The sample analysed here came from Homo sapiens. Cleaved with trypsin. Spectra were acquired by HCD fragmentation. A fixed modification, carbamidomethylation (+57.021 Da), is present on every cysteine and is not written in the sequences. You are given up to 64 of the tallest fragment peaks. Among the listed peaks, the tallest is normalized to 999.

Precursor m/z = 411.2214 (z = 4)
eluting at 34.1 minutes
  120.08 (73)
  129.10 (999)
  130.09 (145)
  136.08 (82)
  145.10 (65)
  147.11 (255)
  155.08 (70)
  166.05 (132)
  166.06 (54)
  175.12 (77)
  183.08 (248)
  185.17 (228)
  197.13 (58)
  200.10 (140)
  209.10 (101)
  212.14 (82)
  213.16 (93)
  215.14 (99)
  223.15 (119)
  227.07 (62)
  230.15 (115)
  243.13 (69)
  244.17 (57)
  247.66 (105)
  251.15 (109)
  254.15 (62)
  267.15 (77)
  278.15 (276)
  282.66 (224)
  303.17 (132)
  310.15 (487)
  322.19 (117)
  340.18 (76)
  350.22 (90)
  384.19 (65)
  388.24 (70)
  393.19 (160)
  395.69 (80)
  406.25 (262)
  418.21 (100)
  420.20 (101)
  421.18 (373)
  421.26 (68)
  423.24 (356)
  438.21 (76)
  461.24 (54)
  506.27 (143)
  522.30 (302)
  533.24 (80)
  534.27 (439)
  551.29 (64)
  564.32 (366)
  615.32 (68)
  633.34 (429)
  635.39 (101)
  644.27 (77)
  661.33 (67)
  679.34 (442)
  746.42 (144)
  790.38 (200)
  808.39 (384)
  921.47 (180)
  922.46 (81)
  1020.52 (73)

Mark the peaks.
129.10 [y1-18]; 310.15 [int TAH]; 679.34 [y6]; 808.39 [y7]; 564.32 [y5]; 423.24 [int TAHI]; 278.15 [y2]; 406.25 [y3]; 147.11 [y1]; 183.08 [b2-17]; 282.66 [y5^2]; 790.38 [y7-18]; 921.47 [y8]; 130.09 [y1-17]; 200.10 [b2]; 322.19 [int AHI]; 418.21 [int GTKM]; 350.22 [int HIV]; 395.69 [y7-18^2]; 438.21 [int QTAH]; 340.18 [y6^2]; 388.24 [y3-18]; 421.26 [int AHIV]; 254.15 [y4^2]; 461.24 [y8^2]

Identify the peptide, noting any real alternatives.
AQTAHIVLEDGTKMK (firm, 99%)

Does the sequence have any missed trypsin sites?
Missed after K13; count 1.